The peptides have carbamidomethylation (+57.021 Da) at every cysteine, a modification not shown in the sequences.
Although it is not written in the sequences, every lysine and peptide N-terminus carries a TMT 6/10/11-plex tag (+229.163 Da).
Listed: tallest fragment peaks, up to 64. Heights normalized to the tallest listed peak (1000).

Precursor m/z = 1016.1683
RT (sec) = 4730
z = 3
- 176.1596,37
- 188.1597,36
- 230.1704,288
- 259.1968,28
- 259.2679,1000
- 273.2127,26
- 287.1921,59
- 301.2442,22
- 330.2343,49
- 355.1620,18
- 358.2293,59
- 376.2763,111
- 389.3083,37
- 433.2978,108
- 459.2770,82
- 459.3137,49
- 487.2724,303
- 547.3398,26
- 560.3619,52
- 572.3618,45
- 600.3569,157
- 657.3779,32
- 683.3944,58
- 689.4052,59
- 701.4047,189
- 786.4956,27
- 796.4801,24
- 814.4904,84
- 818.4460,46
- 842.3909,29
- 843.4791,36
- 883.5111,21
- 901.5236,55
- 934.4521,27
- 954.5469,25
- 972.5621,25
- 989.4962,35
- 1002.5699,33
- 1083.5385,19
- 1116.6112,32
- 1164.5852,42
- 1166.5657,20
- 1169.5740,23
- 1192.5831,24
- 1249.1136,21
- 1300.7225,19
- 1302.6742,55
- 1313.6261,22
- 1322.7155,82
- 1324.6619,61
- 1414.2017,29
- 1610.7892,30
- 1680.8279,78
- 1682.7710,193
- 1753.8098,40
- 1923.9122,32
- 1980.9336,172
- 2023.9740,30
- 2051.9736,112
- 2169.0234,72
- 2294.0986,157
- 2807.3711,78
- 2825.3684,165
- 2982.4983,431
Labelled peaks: 487.27 is b3; 230.17 is cleaved tag; 1682.77 is b15; 701.40 is b5; 1980.93 is b18; 2294.10 is b21; 600.36 is b4; 2051.97 is b19; 376.28 is y1; 814.49 is b6; 459.28 is a3; 2169.02 is y19-CH4SO; 1324.66 is b12; 689.41 is y4-CH4SO; 358.23 is b2; 287.19 is b1; 683.39 is b5-H2O; 901.52 is b7; 560.36 is y3-CH4SO; 459.31 is y2-CH4SO; 330.23 is a2; 818.45 is y5-CH4SO; 572.36 is a4; 1753.81 is b16; 1002.57 is y7-CH4SO; 1116.61 is b10; 1923.91 is y16-CH4SO; 2023.97 is a19; 259.20 is a1; 786.50 is a6; 954.55 is b8-H2O; 972.56 is b8; 796.48 is b6-H2O; 883.51 is b7-H2O
Likeliest peptide: GAEITISASGADENDALNALEETM(+15.99)K plus a sodium ion in place of a proton (+21.982 Da), site not determined [very likely]
Protein: Phosphocarrier protein HPr (ptsH, P08877)
Protein positions: 58-82
Taxon: Bacillus subtilis
Observed mass: 3045.483 Da

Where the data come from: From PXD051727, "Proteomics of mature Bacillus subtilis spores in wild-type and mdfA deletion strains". The sample is from Bacillus subtilis PY79. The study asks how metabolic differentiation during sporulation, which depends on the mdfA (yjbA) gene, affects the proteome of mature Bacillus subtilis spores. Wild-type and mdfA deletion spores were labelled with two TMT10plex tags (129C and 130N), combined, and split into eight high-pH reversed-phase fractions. Sample conditions: strain: PY79; material: mature spores; extract: high pH reversed-phase peptide fraction; fraction: 1. Proteolytic enzyme: trypsin. Recorded on Orbitrap Fusion.